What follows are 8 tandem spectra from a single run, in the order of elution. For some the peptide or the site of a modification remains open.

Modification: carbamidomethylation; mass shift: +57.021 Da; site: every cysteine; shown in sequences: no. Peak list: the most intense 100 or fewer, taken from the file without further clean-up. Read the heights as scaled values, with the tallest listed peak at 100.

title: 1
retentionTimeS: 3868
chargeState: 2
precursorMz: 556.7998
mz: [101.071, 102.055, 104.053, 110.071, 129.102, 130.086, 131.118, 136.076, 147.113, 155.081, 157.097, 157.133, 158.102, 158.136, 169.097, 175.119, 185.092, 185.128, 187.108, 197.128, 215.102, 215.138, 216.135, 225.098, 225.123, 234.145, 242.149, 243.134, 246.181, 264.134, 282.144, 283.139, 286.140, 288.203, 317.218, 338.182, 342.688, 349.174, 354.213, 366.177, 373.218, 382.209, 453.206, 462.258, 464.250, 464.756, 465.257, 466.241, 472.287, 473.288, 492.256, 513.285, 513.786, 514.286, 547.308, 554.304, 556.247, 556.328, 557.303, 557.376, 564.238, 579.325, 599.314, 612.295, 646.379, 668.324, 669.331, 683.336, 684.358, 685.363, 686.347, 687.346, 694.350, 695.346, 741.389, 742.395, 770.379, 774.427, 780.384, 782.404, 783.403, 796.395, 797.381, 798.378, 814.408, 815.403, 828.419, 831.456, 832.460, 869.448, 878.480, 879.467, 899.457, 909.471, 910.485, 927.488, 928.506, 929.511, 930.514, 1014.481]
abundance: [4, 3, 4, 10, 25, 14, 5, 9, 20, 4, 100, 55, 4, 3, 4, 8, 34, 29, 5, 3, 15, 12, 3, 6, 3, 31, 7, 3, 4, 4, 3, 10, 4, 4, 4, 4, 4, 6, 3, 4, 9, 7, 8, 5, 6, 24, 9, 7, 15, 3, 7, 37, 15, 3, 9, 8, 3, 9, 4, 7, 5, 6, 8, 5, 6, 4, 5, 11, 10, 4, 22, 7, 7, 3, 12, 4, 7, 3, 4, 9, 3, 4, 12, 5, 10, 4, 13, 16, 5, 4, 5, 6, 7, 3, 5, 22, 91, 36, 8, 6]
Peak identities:
147.113 y1
234.145 y2
349.174 y3
462.258 y4
599.314 y5
686.347 y6
814.408 y7
927.488 y8
464.250 y8++
185.128 b2
878.480 b8
129.102 y1-H2O
130.086 y1-NH3
216.135 y2-H2O
796.395 y7-H2O
797.381 y7-NH3
909.471 y8-H2O
373.218 b7-H2O++
157.133 a2
547.308 parent-H2O++
338.182 internal SHI
366.177 internal HID
453.206 internal SHID
466.241 internal LQSH
101.071 Imm-Q
110.071 Imm-H
158.136 a2 iso1
687.346 y6 iso1
798.378 y7-NH3 iso1
Likeliest peptide: AILQSHIDSK with an M+1 precursor
Confidence in the match: 90%
Calculated mass: 1110.6033 Da | Cleavages seen: 8 of 9
Another precursor seems to contribute: SPPGQVTEAVK (2+, m/z 556.80): b2 185.092, y2 246.181, b3 282.144, y3 317.218, y6 646.379, y8 831.456, y9 928.506

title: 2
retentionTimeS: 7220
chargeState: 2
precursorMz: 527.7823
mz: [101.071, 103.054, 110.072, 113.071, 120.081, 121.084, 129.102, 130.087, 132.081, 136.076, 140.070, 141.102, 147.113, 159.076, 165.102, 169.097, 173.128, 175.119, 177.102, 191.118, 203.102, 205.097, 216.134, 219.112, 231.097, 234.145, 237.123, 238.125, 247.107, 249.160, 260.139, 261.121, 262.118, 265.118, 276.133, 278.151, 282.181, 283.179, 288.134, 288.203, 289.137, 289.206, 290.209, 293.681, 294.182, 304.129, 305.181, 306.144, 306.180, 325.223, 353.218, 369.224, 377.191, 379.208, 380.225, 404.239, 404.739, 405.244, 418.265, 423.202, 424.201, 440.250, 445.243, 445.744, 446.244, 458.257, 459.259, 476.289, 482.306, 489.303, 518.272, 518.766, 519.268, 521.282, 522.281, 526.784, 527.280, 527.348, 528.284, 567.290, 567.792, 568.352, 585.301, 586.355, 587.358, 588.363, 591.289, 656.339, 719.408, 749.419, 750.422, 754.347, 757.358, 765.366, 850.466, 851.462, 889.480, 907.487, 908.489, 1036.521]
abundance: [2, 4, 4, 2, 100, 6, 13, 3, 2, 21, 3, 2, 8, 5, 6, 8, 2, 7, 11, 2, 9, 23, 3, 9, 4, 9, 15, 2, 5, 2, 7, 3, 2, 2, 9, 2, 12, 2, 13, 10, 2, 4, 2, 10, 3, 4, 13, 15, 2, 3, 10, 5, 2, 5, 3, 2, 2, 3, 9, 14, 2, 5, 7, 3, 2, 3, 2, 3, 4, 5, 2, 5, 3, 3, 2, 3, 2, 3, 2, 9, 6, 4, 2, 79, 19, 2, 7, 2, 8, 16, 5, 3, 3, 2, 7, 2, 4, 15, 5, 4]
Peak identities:
147.113 y1
234.145 y2
305.181 y3
418.265 y4
489.303 y5
586.355 y6
293.681 y6++
749.419 y7
850.466 y8
907.487 y9
205.097 b2
306.144 b3
129.102 y1-H2O
130.087 y1-NH3
216.134 y2-H2O
889.480 y9-H2O
445.243 y9-H2O++
288.134 b3-H2O
177.102 a2
278.151 a3
141.102 internal PA-CO
159.076 internal GT
169.097 internal PA
237.123 internal TY-CO
247.107 internal TY-H2O
261.121 internal YP
265.118 internal TY
282.181 internal PAL
353.218 internal PALA
440.250 internal PALAS
120.081 Imm-F
136.076 Imm-Y
121.084 Imm-F iso1
238.125 internal TY-CO iso1
289.137 b3-H2O iso1
294.182 y6++ iso1
445.744 y9-H2O++ iso1
446.244 y9-H2O++ iso2
587.358 y6 iso1
588.363 y6 iso2
750.422 y7 iso1
851.462 y8 iso1
908.489 y9 iso1
Likeliest peptide: FGTYPALASK
Confidence in the match: 99%
Calculated mass: 1053.5495 Da | Cleavages seen: 9 of 9 | Protein: Long-chain-fatty-acid--CoA ligase ACSBG2 (ACSBG2, Q5FVE4) | Location: 64-73

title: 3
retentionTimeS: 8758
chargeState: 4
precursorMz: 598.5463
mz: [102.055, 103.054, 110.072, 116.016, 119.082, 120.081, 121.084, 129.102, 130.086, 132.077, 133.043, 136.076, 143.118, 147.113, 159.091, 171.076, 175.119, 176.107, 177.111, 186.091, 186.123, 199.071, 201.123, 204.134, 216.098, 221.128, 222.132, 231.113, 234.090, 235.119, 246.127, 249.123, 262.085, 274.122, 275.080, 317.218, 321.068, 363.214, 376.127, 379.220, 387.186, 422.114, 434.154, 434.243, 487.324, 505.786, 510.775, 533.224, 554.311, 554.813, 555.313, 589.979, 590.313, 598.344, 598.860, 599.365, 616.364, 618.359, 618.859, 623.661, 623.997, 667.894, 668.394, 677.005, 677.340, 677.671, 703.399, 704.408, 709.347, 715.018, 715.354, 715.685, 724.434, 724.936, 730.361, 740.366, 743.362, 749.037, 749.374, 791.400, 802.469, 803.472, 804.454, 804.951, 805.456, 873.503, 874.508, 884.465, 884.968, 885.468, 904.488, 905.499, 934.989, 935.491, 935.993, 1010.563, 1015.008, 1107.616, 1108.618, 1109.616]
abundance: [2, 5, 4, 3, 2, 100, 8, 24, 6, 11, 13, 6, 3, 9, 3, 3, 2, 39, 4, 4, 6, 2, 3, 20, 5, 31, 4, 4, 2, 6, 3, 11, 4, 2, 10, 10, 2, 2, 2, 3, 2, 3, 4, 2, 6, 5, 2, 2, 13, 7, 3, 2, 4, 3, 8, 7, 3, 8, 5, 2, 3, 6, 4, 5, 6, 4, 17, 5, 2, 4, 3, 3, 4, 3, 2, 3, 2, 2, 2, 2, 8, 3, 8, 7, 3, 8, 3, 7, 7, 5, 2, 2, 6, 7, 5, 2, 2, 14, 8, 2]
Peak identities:
147.113 y1
204.134 y2
317.218 y3
487.324 y5
616.364 y6
703.399 y7
802.469 y8
873.503 y9
1010.563 y10
505.786 y10++
1107.616 y11
554.311 y11++
618.359 y12++
667.894 y13++
724.434 y14++
804.454 y15++
884.465 y16++
589.979 y16+++
934.989 y17++
623.661 y17+++
1015.008 y18++
677.005 y18+++
715.018 y19+++
249.123 b2
129.102 y1-H2O
130.086 y1-NH3
186.123 y2-H2O
231.113 b2-H2O
221.128 a2
216.098 internal TN
234.090 internal CT-CO
235.119 internal PH
246.127 internal CI-CO
262.085 internal CT
274.122 internal CI
275.080 internal NC
321.068 internal CC
363.214 internal KPH
376.127 internal TNC
387.186 internal AVSE
422.114 internal CTC
434.154 internal CCI
533.224 internal CCIV
102.055 Imm-E
110.072 Imm-H
120.081 Imm-F
133.043 Imm-C(cam)
121.084 Imm-F iso1
222.132 a2 iso1
554.813 y11++ iso1
555.313 y11++ iso2
590.313 y16+++ iso1
618.859 y12++ iso1
623.997 y17+++ iso1
668.394 y13++ iso1
677.340 y18+++ iso1
677.671 y18+++ iso2
704.408 y7 iso1
715.354 y19+++ iso1
715.685 y19+++ iso2
724.936 y14++ iso1
803.472 y8 iso1
804.951 y15++ iso1
805.456 y15++ iso2
874.508 y9 iso1
884.968 y16++ iso1
885.468 y16++ iso2
935.491 y17++ iso1
935.993 y17++ iso2
1108.618 y11 iso1
1109.616 y11 iso2
Likeliest peptide: FTNCTCCIVKPHAVSEGLLGK
Confidence in the match: 99%
Calculated mass: 2390.1545 Da | Cleavages seen: 18 of 20 | Protein: Nucleoside diphosphate kinase homolog 7 (NME7, Q9Y5B8) | Location: 236-256

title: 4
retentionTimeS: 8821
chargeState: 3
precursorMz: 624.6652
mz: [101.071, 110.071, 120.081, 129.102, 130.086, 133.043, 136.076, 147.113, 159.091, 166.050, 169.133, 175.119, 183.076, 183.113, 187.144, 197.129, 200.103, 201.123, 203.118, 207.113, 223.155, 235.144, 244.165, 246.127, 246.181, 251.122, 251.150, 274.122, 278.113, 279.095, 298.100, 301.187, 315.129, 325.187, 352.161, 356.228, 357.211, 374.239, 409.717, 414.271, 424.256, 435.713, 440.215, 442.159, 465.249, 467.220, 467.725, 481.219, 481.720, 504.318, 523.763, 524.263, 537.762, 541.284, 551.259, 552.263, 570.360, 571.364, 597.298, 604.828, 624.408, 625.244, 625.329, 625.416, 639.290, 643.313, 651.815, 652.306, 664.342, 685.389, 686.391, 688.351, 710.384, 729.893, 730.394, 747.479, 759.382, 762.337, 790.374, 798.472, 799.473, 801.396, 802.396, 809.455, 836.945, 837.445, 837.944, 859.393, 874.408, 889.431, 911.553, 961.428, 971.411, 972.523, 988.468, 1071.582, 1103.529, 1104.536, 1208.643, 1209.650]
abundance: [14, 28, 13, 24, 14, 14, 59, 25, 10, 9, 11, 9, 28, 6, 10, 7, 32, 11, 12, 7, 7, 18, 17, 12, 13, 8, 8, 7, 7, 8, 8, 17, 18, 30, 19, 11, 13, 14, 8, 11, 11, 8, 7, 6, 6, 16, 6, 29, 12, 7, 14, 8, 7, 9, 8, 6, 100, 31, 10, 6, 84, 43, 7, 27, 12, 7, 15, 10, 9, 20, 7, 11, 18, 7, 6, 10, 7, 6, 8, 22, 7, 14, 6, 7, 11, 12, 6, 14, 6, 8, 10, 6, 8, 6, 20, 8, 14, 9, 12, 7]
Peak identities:
147.113 y1
246.181 y2
374.239 y3
570.360 y5
685.389 y6
798.472 y7
911.553 y8
1071.582 y9
1208.643 y10
604.828 y10++
729.893 y12++
836.945 y14++
200.103 b2
315.129 b3
551.259 b5
664.342 b6
801.396 b7
961.428 b8
481.219 b8++
537.762 b9++
651.815 b11++
129.102 y1-H2O
130.086 y1-NH3
356.228 y3-H2O
357.211 y3-NH3
183.076 b2-NH3
298.100 b3-NH3
325.187 internal PVQ
352.161 internal DVH
424.256 internal PVQV
440.215 internal DPVQ
524.263 internal IHCI
101.071 Imm-Q
110.071 Imm-H
133.043 Imm-C(cam)
481.720 b8++ iso1
552.263 b5 iso1
571.364 y5 iso1
686.391 y6 iso1
730.394 y12++ iso1
799.473 y7 iso1
802.396 b7 iso1
837.445 y14++ iso1
837.944 y14++ iso2
1209.650 y10 iso1
Likeliest peptide: AQDVHIHCILDPVQVK
Confidence in the match: 99%
Calculated mass: 1870.9724 Da | Cleavages seen: 13 of 15 | Protein: Uncharacterized protein SPEM2 (SPEM2, Q0P670) | Location: 82-97

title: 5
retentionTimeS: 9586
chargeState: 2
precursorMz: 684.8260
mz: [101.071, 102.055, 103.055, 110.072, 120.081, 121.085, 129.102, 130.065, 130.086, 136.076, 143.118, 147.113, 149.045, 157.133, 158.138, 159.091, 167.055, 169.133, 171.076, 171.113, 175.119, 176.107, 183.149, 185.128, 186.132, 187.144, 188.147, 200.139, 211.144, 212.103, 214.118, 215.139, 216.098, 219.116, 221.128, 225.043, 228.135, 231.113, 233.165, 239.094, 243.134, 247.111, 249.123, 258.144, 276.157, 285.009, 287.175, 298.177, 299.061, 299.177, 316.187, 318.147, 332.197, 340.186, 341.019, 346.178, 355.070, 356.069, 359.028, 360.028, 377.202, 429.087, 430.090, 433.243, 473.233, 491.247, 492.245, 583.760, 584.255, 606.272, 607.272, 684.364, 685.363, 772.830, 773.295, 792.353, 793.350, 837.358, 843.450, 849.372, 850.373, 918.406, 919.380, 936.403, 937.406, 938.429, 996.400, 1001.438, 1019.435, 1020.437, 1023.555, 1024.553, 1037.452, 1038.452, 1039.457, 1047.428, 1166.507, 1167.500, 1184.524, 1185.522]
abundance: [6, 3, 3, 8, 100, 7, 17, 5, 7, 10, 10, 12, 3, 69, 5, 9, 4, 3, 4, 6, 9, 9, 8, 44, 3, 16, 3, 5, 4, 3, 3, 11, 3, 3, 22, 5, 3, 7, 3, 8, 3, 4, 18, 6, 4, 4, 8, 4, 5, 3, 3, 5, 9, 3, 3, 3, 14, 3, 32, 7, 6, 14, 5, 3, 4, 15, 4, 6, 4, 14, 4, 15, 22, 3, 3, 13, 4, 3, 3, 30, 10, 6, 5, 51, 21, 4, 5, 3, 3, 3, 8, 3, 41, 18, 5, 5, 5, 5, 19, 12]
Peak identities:
147.113 y1
276.157 y2
377.202 y3
491.247 y4
606.272 y5
792.353 y6
849.372 y7
936.403 y8
1037.452 y9
1184.524 y10
185.128 b2
332.197 b3
433.243 b4
129.102 y1-H2O
130.086 y1-NH3
258.144 y2-H2O
473.233 y4-H2O
919.380 y8-NH3
1019.435 y9-H2O
1020.437 y9-NH3
1166.507 y10-H2O
583.760 y10-H2O++
157.133 a2
216.098 internal NT
221.128 internal FT-CO
231.113 internal FT-H2O
249.123 internal FT
102.055 Imm-E
120.081 Imm-F
159.091 Imm-W
121.085 Imm-F iso1
158.138 a2 iso1
186.132 b2 iso1
607.272 y5 iso1
793.350 y6 iso1
850.373 y7 iso1
937.406 y8 iso1
1038.452 y9 iso1
1039.457 y9 iso2
1167.500 y10-H2O iso1
1185.522 y10 iso1
Likeliest peptide: ALFTSGWN[+0.9840]NTEK
Confidence in the match: 99%
Calculated mass: 1367.6357 Da | Cleavages seen: 10 of 11 | Protein: Kelch-like protein 10 (KLHL10, Q6JEL2) | Location: 66-77

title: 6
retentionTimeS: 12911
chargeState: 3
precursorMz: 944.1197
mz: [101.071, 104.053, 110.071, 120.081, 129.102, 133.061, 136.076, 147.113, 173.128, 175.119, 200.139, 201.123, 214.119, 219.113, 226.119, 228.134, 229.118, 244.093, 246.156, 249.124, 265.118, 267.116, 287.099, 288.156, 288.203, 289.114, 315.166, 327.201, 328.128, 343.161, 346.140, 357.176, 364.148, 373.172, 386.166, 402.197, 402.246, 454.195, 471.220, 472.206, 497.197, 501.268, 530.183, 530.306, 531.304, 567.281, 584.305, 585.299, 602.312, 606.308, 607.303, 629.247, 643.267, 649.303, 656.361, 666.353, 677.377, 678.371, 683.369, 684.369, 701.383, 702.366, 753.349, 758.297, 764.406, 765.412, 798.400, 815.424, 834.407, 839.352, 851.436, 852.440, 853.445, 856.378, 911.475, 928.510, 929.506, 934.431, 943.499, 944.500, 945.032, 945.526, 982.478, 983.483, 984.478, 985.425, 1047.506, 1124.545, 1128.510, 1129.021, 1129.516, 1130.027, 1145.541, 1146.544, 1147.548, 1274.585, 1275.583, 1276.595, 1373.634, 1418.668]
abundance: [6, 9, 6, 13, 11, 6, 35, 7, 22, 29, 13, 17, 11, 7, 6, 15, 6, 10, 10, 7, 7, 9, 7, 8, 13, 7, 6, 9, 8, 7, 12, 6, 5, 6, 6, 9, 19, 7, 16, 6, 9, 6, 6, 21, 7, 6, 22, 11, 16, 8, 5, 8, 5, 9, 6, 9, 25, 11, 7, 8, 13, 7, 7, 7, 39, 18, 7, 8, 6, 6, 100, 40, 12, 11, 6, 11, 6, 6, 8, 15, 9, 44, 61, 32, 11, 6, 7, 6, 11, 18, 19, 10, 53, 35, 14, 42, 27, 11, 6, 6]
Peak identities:
175.119 y1
288.203 y2
402.246 y3
530.306 y4
677.377 y5
764.406 y6
851.436 y7
982.478 y8
1145.541 y9
1274.585 y10
201.123 b2
288.156 b3
602.312 b6
701.383 b7
815.424 b8
928.510 b9
834.407 y7-NH3
1128.510 y9-NH3
357.176 b4-H2O
471.220 b5-H2O
472.206 b5-NH3
584.305 b6-H2O
683.369 b7-H2O
798.400 b8-NH3
911.475 b9-NH3
173.128 a2
200.139 internal NL-CO
214.119 internal VN
228.134 internal NL
229.118 internal ID
244.093 internal DQ
289.114 internal SSN
315.166 internal SNL
327.201 internal NLV
343.161 internal NID
402.197 internal LSSN
101.071 Imm-Q
104.053 Imm-M
120.081 Imm-F
136.076 Imm-Y
531.304 y4 iso1
684.369 b7-H2O iso1
765.412 y6 iso1
852.440 y7 iso1
853.445 y7 iso2
929.506 b9 iso1
983.483 y8 iso1
1129.516 y9-NH3 iso1
1146.544 y9 iso1
1147.548 y9 iso2
1275.583 y10 iso1
1276.595 y10 iso2
Likeliest peptide: SLSSNLVNIDQNGNVEYMSSFQNIR with an M+1 precursor
Confidence in the match: 60%
Next best: SLSSNLVNIDQN[+0.9840]GNVEYMSSFQNIR, 25%
Protein: Serine/threonine-protein phosphatase with EF-hands 1 (PPEF1, O14829) | Location: 524-548

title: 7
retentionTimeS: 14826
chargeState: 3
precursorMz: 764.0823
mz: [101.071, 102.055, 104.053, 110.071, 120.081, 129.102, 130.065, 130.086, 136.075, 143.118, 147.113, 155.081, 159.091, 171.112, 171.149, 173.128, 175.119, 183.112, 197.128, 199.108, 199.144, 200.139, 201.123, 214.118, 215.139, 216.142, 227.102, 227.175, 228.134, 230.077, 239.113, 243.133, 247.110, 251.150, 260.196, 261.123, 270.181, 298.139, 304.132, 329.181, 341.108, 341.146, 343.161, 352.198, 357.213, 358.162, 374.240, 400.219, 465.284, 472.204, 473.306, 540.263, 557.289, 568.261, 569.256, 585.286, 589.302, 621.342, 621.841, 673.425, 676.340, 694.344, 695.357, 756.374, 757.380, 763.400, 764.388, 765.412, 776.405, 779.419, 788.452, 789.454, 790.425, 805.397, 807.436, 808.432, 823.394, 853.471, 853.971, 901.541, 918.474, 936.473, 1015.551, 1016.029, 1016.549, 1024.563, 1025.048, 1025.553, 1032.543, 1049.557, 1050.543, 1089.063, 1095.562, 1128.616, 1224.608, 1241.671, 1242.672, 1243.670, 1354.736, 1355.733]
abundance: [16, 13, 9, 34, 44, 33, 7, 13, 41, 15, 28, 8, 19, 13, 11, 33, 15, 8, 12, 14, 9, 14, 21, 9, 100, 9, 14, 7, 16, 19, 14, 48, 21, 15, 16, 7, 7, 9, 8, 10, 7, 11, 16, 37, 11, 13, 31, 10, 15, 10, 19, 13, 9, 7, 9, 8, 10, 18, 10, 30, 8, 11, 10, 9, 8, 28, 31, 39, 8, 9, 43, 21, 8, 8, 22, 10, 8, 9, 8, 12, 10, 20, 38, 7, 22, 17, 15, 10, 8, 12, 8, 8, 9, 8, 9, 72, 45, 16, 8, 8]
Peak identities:
147.113 y1
260.196 y2
374.240 y3
473.306 y4
673.425 y6
788.452 y7
901.541 y8
1241.671 y11
621.342 y11++
1354.736 y12
853.471 y15++
1024.563 y18++
1089.063 y19++
243.133 b2
358.162 b3
472.204 b4
585.286 b5
936.473 b8
1049.557 b9
695.357 b12++
1016.029 b18++
129.102 y1-H2O
130.086 y1-NH3
357.213 y3-NH3
1015.551 y18-H2O++
568.261 b5-NH3
918.474 b8-H2O
1032.543 b9-NH3
1128.616 b10-H2O
215.139 a2
557.289 a5
173.128 internal SL-CO
183.112 internal SL-H2O
199.108 internal PE-CO
200.139 internal NL-CO
201.123 internal SL
214.118 internal VN
227.102 internal PE
227.175 internal LL
228.134 internal NL
230.077 internal DN
239.113 internal TH
251.150 internal HL
341.146 internal PEN
343.161 internal DNL
352.198 internal LTH
465.284 internal LLTH
569.256 internal PENLD
102.055 Imm-E
110.071 Imm-H
216.142 a2 iso1
621.841 y11++ iso1
789.454 y7 iso1
853.971 y15++ iso1
1242.672 y11 iso1
1243.670 y11 iso2
1355.733 y12 iso1
Likeliest peptide: LEDNLLTHLPENLDSLVNLK
Confidence in the match: 99%
Calculated mass: 2289.2216 Da | Cleavages seen: 14 of 19 | Protein: Leucine-rich repeat and IQ domain-containing protein 4 (LRRIQ4, A6NIV6) | Location: 451-470

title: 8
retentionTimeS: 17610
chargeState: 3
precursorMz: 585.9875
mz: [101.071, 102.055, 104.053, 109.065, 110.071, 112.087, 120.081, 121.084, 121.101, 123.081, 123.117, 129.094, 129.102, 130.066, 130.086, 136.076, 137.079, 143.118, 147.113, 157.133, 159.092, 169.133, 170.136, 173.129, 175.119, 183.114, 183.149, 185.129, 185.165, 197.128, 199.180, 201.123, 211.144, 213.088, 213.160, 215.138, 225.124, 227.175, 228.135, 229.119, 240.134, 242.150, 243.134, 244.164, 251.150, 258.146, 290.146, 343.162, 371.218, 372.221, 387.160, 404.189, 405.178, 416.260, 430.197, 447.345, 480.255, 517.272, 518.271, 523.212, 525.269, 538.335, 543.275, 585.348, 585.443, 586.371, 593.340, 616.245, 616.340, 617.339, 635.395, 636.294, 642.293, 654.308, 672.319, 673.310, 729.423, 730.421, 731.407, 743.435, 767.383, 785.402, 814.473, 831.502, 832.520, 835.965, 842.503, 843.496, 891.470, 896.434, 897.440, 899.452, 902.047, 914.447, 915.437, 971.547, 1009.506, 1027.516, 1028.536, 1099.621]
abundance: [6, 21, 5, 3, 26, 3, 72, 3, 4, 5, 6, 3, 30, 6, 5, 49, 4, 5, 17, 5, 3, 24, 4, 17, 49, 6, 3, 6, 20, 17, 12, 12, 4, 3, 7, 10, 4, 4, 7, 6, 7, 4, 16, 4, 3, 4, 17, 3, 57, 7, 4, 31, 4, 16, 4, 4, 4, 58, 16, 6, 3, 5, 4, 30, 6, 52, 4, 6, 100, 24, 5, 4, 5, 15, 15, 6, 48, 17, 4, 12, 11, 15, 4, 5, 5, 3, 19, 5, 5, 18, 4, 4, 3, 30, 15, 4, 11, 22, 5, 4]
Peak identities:
175.119 y1
290.146 y2
404.189 y3
517.272 y4
616.340 y5
729.423 y6
842.503 y7
971.547 y8
258.146 b2
430.197 b4
543.275 b5
672.319 b6
785.402 b7
914.447 b8
1027.516 b9
387.160 y3-NH3
240.134 b2-H2O
525.269 b5-H2O
654.308 b6-H2O
767.383 b7-H2O
896.434 b8-H2O
1009.506 b9-H2O
102.055 a1
185.165 internal IV-CO
199.180 internal II-CO
201.123 internal DL-CO
213.160 internal IV
215.138 internal LE-CO
225.124 internal LE-H2O
227.175 internal II
228.135 internal LN
229.119 internal DL
243.134 internal LE
343.162 internal LND
112.087 Imm-R-NH3
518.271 y4 iso1
617.339 y5 iso1
730.421 y6 iso1
897.440 b8-H2O iso1
Likeliest peptide: EKGDLELEIIVLNDR
Confidence in the match: 99%
Calculated mass: 1754.9414 Da | Cleavages seen: 12 of 14 | Protein: Outer dense fiber protein 2 (ODF2, Q5BJF6) | Location: 454-468

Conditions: The sample derives from Homo sapiens. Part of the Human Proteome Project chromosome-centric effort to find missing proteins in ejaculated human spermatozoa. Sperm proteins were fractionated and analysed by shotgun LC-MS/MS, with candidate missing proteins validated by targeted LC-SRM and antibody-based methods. Sample details: material: ejaculated spermatozoa. Protease: trypsin. Fragment ions were generated by HCD.